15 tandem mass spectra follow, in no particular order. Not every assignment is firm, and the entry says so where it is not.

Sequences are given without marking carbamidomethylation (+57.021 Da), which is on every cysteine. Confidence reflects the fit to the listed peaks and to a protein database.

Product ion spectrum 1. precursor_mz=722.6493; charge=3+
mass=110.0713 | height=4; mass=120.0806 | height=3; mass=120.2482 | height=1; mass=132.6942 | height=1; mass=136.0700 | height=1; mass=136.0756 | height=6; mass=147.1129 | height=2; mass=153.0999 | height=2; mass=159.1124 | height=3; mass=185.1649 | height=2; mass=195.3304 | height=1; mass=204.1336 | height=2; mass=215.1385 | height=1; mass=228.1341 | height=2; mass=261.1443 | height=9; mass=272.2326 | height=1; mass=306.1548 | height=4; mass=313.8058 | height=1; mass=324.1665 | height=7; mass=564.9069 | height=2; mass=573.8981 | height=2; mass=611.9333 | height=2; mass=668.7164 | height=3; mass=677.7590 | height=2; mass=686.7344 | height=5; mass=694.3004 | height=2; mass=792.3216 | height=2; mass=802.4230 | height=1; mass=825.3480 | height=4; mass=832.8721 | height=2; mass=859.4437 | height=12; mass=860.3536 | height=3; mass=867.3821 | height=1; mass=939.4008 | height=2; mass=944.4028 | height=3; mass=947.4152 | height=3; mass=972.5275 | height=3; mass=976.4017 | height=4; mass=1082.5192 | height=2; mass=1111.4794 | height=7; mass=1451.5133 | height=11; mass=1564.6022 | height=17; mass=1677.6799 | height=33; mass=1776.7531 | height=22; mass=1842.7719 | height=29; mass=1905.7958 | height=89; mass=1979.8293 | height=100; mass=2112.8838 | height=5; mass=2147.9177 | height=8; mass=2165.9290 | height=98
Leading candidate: SVHCQAGDTVGEGDLLVELE and a calcium ion in place of two protons (+37.947 Da), position not fixed by the fragments
Match probability: 0.40
Fragment matches: 261.1443 is y2 | 1111.4794 is y10 | 1842.7719 is y17 | 1979.8293 is y18 | 324.1665 is b3 | 1451.5133 is b14 | 1564.6022 is b15 | 1677.6799 is b16 | 1776.7531 is b17 | 1905.7958 is b18 | 306.1548 is b3-H2O | 944.4028 is b18-H2O 2+ | 159.1124 is a2 | 2165.9290 is prec | 110.0713 is imm. H

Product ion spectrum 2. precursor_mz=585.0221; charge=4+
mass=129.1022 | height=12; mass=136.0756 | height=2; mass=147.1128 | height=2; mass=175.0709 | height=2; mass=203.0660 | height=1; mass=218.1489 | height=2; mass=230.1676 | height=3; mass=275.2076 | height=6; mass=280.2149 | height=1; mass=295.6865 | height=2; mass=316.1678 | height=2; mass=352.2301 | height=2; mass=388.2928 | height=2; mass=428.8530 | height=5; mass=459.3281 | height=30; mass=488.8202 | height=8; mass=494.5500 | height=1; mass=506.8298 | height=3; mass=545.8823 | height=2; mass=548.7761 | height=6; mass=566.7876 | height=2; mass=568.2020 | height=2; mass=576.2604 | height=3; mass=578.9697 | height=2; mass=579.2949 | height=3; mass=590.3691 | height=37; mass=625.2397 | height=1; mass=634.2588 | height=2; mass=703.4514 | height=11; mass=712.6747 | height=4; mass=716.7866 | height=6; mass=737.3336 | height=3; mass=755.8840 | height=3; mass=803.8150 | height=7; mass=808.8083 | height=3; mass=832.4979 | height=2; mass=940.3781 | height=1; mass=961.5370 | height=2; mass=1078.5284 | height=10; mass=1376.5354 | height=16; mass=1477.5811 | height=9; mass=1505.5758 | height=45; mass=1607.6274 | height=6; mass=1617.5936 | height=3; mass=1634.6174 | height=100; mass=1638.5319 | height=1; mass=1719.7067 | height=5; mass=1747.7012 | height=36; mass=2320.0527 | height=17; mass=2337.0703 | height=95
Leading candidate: SDLEMQYETLQEELMALKK plus a calcium ion in place of two protons (+37.947 Da), site not determined
Match probability: 0.90
Taxon: Homo sapiens
Fragment matches: 147.1128 is y1 | 275.2076 is y2 | 388.2928 is y3 | 459.3281 is y4 | 230.1676 is y4 2+ | 590.3691 is y5 | 295.6865 is y5 2+ | 703.4514 is y6 | 352.2301 is y6 2+ | 832.4979 is y7 | 961.5370 is y8 | 203.0660 is b2 | 1376.5354 is b11 | 1505.5758 is b12 | 1634.6174 is b13 | 1747.7012 is b14 | 129.1022 is y1-H2O | 1617.5936 is b13-NH3 | 175.0709 is a2 | 1477.5811 is a12 | 1719.7067 is a14 | 2337.0703 is prec | 316.1678 is LMA internal | 136.0756 is imm. Y

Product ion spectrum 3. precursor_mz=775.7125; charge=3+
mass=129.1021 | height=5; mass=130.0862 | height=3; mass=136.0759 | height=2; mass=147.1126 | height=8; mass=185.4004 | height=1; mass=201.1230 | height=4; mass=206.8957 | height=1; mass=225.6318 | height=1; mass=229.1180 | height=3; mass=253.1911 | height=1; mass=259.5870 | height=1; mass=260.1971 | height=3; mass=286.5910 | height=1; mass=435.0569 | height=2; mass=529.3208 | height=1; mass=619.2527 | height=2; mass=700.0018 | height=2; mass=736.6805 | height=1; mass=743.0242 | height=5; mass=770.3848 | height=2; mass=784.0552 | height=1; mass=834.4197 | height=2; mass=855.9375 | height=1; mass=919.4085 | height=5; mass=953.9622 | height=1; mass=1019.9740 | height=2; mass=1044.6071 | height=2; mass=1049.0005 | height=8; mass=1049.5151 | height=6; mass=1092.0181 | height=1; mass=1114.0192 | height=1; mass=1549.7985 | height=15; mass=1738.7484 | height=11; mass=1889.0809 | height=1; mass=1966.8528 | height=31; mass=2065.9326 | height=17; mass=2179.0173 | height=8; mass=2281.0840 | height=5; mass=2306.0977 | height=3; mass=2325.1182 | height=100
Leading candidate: VEEQEPELTSTPNFVVEVIK + a potassium ion in place of a proton (+37.956 Da) (site open)
Match probability: 0.40
Fragment matches: 147.1126 is y1 | 260.1971 is y2 | 1044.6071 is y9 | 855.9375 is y15 2+ | 1049.0005 is y18 2+ | 229.1180 is b2 | 1738.7484 is b15 | 1966.8528 is b17 | 2065.9326 is b18 | 2179.0173 is b19 | 129.1021 is y1-H2O | 130.0862 is y1-NH3 | 201.1230 is a2 | 2325.1182 is prec

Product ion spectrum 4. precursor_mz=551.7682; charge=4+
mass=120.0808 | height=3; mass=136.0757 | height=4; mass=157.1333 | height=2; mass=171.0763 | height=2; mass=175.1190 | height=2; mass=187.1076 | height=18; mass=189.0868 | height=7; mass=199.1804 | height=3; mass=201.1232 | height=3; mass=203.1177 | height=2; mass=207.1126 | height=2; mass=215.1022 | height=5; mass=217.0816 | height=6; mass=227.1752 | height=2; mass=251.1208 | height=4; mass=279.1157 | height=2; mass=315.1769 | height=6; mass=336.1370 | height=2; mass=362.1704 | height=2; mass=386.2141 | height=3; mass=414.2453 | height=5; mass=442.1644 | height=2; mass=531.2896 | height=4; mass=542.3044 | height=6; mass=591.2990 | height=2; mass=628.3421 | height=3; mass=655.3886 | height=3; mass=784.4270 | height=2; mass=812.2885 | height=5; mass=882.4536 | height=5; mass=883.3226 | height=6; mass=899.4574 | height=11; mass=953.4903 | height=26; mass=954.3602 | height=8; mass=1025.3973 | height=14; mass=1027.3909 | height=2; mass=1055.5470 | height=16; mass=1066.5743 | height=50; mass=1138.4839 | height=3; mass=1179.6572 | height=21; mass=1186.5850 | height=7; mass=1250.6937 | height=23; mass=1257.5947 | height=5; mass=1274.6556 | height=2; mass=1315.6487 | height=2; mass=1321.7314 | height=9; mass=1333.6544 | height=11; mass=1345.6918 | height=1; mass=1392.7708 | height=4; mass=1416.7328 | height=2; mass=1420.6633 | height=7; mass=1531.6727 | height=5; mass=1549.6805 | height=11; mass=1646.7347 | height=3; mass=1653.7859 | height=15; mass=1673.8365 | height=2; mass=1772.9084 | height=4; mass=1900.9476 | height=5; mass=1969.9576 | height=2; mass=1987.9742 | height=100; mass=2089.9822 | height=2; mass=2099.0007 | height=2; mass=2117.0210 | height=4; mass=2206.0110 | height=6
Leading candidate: SESEVEEAAAIIAQRPDNPR plus a sodium ion in place of a proton (+21.982 Da), site not determined
Match probability: 0.90
Taxon: Homo sapiens
Fragment matches: 175.1190 is y1 | 386.2141 is y3 | 251.1208 is y4 2+ | 882.4536 is y7 | 953.4903 is y8 | 1066.5743 is y9 | 1179.6572 is y10 | 1250.6937 is y11 | 1321.7314 is y12 | 1392.7708 is y13 | 1900.9476 is y17 | 1987.9742 is y18 | 2117.0210 is y19 | 217.0816 is b2 | 812.2885 is b7 | 883.3226 is b8 | 954.3602 is b9 | 1025.3973 is b10 | 1138.4839 is b11 | 1969.9576 is y18-H2O | 2099.0007 is y19-H2O | 189.0868 is a2 | 199.1804 is II-CO internal | 227.1752 is II internal

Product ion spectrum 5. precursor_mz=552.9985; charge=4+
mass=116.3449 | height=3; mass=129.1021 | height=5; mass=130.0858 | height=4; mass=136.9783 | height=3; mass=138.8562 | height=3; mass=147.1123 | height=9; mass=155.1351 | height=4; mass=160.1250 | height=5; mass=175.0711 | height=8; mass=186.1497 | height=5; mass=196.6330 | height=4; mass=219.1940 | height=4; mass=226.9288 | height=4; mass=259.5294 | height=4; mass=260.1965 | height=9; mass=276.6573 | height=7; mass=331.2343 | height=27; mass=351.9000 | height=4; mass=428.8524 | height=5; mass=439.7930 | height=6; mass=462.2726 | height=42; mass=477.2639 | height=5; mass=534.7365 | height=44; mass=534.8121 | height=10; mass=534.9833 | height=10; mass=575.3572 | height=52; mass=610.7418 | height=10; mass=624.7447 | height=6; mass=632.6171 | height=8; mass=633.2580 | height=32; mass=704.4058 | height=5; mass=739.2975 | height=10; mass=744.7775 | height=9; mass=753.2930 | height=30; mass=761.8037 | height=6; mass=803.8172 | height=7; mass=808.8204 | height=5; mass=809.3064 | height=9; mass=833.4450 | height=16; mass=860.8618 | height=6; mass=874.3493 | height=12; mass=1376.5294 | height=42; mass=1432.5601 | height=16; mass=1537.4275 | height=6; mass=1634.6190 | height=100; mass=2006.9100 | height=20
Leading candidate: SDLEMQYETLQEELMALK plus a calcium ion in place of two protons (+37.947 Da), site not determined
Match probability: 0.40
Fragment matches: 147.1123 is y1 | 260.1965 is y2 | 331.2343 is y3 | 462.2726 is y4 | 575.3572 is y5 | 704.4058 is y6 | 833.4450 is y7 | 2006.9100 is y16 | 1376.5294 is b11 | 1634.6190 is b13 | 129.1021 is y1-H2O | 130.0858 is y1-NH3 | 175.0711 is a2

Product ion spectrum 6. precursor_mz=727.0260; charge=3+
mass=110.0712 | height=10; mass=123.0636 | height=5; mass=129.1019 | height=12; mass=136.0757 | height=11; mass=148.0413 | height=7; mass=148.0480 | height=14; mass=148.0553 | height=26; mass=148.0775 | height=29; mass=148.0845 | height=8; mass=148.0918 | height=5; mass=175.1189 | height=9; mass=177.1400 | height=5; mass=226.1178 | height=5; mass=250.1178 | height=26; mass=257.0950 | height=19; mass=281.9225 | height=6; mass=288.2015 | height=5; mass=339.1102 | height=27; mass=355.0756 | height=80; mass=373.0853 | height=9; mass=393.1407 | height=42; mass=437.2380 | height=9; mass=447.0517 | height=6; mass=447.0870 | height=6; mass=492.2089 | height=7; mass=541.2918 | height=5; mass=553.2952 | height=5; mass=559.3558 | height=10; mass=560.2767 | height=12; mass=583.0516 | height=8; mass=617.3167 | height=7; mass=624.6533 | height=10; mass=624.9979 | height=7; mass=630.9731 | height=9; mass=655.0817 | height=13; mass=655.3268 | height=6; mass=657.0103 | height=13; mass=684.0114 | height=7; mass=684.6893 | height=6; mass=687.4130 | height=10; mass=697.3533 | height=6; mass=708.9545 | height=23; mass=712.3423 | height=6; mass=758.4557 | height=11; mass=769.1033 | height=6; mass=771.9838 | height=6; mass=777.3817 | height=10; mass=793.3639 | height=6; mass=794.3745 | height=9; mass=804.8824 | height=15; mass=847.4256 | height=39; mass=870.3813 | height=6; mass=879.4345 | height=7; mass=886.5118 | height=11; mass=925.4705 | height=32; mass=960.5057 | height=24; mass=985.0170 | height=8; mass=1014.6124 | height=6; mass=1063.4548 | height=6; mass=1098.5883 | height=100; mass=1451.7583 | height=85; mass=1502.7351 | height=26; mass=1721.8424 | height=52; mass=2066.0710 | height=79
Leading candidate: EAEKLES[Formyl]EHPDQAQAILSR
Match probability: 0.85
Mods: formylation on S7
Explained intensity: 26%
Taxon: Homo sapiens
Order not fixed by the main ion series: A2-E3, E6-H9, P10-D11, A15-S18
Fragment matches: 175.1189 is y1 | 559.3558 is y5 | 687.4130 is y6 | 758.4557 is y7 | 886.5118 is y8 | 1098.5883 is y10 | 804.8824 is y14 2+ | 1721.8424 is y15 | 925.4705 is y16 2+ | 617.3167 is y16 3+ | 684.0114 is y18 3+ | 123.0636 is y2-NH3 2+ | 553.2952 is b5-H2O | 110.0712 is imm. H

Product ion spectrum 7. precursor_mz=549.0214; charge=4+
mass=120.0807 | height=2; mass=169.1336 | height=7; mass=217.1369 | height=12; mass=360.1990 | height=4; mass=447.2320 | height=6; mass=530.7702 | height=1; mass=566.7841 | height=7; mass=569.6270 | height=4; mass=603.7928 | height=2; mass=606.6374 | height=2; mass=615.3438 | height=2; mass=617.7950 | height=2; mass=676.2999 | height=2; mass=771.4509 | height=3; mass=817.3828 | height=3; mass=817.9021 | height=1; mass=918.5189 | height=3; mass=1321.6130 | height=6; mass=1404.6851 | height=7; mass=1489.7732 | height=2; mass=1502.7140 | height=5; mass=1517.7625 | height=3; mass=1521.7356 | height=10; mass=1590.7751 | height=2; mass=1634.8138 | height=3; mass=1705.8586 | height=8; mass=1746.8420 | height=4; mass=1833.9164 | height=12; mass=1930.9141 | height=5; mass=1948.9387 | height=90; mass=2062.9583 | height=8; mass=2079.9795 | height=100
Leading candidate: unidentified

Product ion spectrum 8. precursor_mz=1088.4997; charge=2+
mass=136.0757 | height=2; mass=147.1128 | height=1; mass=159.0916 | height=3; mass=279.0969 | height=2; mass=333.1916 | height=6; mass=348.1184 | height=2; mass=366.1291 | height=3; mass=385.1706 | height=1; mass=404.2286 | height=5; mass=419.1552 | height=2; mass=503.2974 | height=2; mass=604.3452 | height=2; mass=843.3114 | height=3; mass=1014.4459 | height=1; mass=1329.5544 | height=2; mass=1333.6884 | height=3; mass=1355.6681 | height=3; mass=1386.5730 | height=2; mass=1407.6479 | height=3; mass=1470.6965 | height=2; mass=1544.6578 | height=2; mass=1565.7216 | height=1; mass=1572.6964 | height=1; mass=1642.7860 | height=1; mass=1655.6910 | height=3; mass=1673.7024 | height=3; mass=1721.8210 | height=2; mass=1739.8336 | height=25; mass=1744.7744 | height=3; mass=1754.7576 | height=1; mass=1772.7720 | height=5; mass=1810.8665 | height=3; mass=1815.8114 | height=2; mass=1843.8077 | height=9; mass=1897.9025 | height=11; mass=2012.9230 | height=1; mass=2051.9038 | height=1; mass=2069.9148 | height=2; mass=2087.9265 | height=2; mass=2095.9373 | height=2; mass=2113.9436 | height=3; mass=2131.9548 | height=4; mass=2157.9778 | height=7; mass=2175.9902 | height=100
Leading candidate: YDSAPATDGSGTALGWTVAWK with a sodium ion in place of a proton (+21.982 Da) (unlocalised)
Match probability: 0.90
Taxon: Streptomyces avidinii
Fragment matches: 147.1128 is y1 | 333.1916 is y2 | 404.2286 is y3 | 503.2974 is y4 | 604.3452 is y5 | 1333.6884 is y13 | 1470.6965 is y14 | 1642.7860 is y16 | 1739.8336 is y17 | 1810.8665 is y18 | 1897.9025 is y19 | 2012.9230 is y20 | 279.0969 is b2 | 366.1291 is b3 | 843.3114 is b8 | 1329.5544 is b14 | 1386.5730 is b15 | 1673.7024 is b17 | 1772.7720 is b18 | 1843.8077 is b19 | 1721.8210 is y17-H2O | 348.1184 is b3-H2O | 419.1552 is b4-H2O | 1655.6910 is b17-H2O | 1754.7576 is b18-H2O | 1744.7744 is a18 | 1815.8114 is a19 | 2175.9902 is prec | 136.0757 is imm. Y | 159.0916 is imm. W

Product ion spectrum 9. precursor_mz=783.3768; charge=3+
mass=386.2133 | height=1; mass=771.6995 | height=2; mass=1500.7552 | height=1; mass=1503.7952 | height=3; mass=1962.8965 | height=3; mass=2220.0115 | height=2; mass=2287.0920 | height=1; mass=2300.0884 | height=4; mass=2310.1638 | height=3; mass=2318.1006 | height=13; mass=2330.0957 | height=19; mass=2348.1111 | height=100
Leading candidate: KSESEVEEAAAIIAQRPDNPR with a calcium ion in place of two protons (+37.947 Da) (unlocalised)
Match probability: 0.35
Fragment matches: 386.2133 is y3 | 2220.0115 is y20 | 1962.8965 is b18 | 2348.1111 is prec

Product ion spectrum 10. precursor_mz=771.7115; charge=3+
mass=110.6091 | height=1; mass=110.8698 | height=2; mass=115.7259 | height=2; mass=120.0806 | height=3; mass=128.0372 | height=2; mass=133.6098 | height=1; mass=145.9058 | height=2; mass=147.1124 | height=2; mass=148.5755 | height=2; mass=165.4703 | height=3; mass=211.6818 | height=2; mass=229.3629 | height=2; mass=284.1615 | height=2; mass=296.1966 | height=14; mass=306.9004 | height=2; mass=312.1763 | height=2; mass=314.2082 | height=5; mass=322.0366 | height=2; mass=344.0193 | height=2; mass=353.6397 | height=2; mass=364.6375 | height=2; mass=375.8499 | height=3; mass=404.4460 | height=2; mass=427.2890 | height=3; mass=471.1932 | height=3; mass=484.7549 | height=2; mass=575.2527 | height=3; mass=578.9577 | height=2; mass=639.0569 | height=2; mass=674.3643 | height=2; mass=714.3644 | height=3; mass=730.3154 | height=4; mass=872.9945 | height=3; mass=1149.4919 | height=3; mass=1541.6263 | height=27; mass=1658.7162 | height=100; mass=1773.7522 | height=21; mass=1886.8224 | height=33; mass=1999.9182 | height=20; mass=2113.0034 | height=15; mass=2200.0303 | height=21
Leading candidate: ISLLLDPGSFVESDMFVEHR + a sodium ion in place of a proton (+21.982 Da) (site open)
Match probability: 0.40
Fragment matches: 312.1763 is y2 | 1149.4919 is y9 | 575.2527 is y9 2+ | 1773.7522 is y15 | 1886.8224 is y16 | 1999.9182 is y17 | 2113.0034 is y18 | 2200.0303 is y19 | 314.2082 is b3 | 427.2890 is b4 | 296.1966 is b3-H2O | 120.0806 is imm. F

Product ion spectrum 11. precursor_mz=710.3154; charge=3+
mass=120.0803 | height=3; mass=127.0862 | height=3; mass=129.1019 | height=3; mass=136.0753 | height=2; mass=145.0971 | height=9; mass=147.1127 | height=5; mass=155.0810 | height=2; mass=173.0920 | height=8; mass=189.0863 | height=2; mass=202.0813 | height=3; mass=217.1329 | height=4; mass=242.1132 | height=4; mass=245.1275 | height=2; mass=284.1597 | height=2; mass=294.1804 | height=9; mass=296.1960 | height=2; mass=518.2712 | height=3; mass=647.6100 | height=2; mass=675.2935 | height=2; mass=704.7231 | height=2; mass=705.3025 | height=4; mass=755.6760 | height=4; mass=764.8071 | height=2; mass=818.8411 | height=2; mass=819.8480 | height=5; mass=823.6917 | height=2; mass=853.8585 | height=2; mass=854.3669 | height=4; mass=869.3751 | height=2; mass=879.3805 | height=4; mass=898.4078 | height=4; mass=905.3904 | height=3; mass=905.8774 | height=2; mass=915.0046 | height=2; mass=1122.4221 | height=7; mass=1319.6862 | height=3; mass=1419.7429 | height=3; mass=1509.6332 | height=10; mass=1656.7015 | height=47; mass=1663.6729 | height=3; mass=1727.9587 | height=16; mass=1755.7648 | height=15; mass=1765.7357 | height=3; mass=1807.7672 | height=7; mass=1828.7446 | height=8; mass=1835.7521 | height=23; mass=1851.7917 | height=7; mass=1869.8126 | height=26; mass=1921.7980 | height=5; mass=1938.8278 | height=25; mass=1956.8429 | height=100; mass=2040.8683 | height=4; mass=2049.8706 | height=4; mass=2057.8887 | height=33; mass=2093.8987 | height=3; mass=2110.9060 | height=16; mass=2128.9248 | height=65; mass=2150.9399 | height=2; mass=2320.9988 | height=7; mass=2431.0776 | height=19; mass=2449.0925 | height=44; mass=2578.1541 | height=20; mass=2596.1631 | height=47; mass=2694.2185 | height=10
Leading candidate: ATSNVFAMFDQSQIQEFK with a calcium ion in place of two protons (+37.947 Da); the site is not settled
Match probability: 0.90
Fragment matches: 147.1127 is y1 | 294.1804 is y2 | 1509.6332 is y12 | 1656.7015 is y13 | 1755.7648 is y14 | 1869.8126 is y15 | 1956.8429 is y16 | 2057.8887 is y17 | 173.0920 is b2 | 1122.4221 is b10 | 1835.7521 is b16 | 129.1019 is y1-H2O | 819.8480 is y13-H2O 2+ | 869.3751 is y14-H2O 2+ | 1851.7917 is y15-H2O | 1938.8278 is y16-H2O | 2040.8683 is y17-NH3 | 155.0810 is b2-H2O | 242.1132 is b3-H2O | 145.0971 is a2 | 1807.7672 is a16 | 2128.9248 is prec | 189.0863 is TS internal | 202.0813 is SN internal | 120.0803 is imm. F

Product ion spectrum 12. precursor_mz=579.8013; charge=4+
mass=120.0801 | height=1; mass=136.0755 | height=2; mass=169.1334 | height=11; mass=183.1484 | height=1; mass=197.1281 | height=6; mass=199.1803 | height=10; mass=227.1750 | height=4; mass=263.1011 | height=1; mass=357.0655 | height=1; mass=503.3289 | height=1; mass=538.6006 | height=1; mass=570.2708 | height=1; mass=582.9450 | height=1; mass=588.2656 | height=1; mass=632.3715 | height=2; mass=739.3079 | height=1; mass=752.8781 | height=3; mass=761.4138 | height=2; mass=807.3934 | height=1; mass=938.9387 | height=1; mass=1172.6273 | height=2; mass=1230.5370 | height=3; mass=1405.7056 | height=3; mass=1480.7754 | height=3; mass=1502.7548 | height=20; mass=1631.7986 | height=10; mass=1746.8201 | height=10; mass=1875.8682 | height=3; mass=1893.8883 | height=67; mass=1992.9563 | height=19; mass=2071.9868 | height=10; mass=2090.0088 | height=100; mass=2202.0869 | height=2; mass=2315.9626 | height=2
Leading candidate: ILPVFDEPPNPTNVEESLKR with a sodium ion in place of a proton (+21.982 Da); the site is not settled
Match probability: 0.90
Taxon: Homo sapiens
Fragment matches: 503.3289 is y4 | 632.3715 is y5 | 761.4138 is y6 | 1172.6273 is y10 | 1480.7754 is y13 | 1631.7986 is y14 | 1746.8201 is y15 | 582.9450 is y15 3+ | 1893.8883 is y16 | 1992.9563 is y17 | 2090.0088 is y18 | 227.1750 is b2 | 807.3934 is y14-H2O 2+ | 1875.8682 is y16-H2O | 938.9387 is y16-NH3 2+ | 2071.9868 is y18-H2O | 199.1803 is a2 | 169.1334 is PV-CO internal | 197.1281 is PV internal | 263.1011 is FD internal | 120.0801 is imm. F

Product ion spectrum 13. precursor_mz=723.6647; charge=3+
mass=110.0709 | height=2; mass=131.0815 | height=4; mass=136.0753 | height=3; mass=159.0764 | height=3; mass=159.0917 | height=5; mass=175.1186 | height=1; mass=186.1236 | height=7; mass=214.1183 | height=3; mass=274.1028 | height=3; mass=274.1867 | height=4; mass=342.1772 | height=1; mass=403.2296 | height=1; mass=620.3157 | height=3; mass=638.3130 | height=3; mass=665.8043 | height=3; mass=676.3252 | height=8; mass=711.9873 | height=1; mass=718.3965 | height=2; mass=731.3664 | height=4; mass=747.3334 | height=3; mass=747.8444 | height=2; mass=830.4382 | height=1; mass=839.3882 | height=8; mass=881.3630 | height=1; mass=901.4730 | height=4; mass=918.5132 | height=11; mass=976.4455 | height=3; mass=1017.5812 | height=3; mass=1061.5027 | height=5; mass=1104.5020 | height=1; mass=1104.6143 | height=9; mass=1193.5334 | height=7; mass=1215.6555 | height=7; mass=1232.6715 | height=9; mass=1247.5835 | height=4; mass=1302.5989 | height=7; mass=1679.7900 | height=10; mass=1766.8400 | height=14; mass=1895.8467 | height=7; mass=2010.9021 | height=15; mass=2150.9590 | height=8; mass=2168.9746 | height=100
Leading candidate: unassigned

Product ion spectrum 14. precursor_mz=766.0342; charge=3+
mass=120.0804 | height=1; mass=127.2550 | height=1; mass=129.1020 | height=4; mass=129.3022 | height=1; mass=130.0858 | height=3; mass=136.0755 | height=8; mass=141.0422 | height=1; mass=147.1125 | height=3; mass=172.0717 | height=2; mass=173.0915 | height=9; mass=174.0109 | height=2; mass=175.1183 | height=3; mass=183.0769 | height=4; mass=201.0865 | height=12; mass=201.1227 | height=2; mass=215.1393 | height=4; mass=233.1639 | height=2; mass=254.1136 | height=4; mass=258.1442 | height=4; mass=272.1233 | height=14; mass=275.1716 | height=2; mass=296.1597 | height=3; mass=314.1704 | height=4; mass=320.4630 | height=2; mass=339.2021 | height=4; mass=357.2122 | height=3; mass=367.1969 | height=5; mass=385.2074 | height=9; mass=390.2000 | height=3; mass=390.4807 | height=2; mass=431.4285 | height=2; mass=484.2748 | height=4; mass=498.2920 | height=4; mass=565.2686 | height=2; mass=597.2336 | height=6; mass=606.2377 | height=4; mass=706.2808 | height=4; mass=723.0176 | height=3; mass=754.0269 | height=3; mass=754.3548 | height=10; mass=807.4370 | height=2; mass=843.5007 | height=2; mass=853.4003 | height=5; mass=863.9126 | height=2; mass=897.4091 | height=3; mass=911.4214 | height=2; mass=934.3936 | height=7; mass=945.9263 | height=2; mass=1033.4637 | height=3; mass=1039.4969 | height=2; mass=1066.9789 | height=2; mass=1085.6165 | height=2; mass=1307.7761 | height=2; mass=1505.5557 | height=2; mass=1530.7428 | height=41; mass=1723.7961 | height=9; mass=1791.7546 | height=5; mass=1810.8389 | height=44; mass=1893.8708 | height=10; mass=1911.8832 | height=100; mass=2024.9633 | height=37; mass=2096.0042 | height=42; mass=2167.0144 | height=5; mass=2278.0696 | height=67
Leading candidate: EAALTSEEVGADLEQVEVLQK, carrying a calcium ion in place of two protons (+37.947 Da) at an undetermined site
Match probability: 0.90
Taxon: Homo sapiens
Fragment matches: 147.1125 is y1 | 275.1716 is y2 | 1085.6165 is y9 | 1723.7961 is y15 | 1810.8389 is y16 | 1911.8832 is y17 | 2024.9633 is y18 | 2096.0042 is y19 | 723.0176 is y20 3+ | 201.0865 is b2 | 272.1233 is b3 | 385.2074 is b4 | 129.1020 is y1-H2O | 130.0858 is y1-NH3 | 258.1442 is y2-NH3 | 853.4003 is y15-H2O 2+ | 897.4091 is y16-NH3 2+ | 1893.8708 is y17-H2O | 1039.4969 is y19-H2O 2+ | 183.0769 is b2-H2O | 254.1136 is b3-H2O | 367.1969 is b4-H2O | 1791.7546 is b17-H2O | 173.0915 is a2 | 357.2122 is a4 | 215.1393 is LT internal

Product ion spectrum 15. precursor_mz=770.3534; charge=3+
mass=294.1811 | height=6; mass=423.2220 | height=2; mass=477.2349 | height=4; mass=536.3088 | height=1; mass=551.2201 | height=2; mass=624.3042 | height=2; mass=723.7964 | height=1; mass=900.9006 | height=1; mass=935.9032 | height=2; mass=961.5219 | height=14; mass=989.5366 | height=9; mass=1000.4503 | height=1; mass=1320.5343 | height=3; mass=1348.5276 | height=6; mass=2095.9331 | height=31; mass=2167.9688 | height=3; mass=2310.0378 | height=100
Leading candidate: no confident match

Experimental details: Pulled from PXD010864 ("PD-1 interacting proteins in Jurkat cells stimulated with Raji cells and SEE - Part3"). This sample is of Homo sapiens origin. Affinity purification-mass spectrometry of Twin-Strep-tagged PD-1 expressed in Jurkat T cells to define the PD-1 interactome after contact with Raji B cells, with or without PD-L1 and the superantigen SEE. Cells were lysed before or 2 and 5 min after contact, with untagged PD-1 Jurkat cells as specificity controls, in three biological replicates. The runs here are peak lists from data-dependent runs used for spectral library building. The protease used was trypsin. Instrument for these spectra: Orbitrap Fusion Lumos. Fragment peaks have been charge-reduced to 1+ wherever their charge could be determined.